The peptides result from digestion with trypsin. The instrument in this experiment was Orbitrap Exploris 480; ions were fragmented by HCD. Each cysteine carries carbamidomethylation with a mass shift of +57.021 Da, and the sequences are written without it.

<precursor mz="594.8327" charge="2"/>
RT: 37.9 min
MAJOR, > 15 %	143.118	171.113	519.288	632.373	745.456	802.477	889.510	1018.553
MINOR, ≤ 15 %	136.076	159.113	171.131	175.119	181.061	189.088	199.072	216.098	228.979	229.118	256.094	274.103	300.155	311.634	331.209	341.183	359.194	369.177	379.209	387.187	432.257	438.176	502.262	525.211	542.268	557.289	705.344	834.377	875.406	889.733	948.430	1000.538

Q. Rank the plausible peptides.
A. AVESGLLSTGVR, probability 0.99

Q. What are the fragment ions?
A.
m/z 175.119: y1
m/z 331.209: y3
m/z 432.257: y4
m/z 519.288: y5
m/z 632.373: y6
m/z 745.456: y7
m/z 802.477: y8
m/z 889.510: y9
m/z 1018.553: y10
m/z 171.113: b2
m/z 300.155: b3
m/z 387.187: b4
m/z 557.289: b6
m/z 502.262: y5-NH3
m/z 1000.538: y10-H2O
m/z 369.177: b4-H2O
m/z 143.118: a2
m/z 359.194: a4
m/z 189.088: ST internal
m/z 229.118: VE internal
m/z 256.094: ESG-H2O internal
m/z 274.103: ESG internal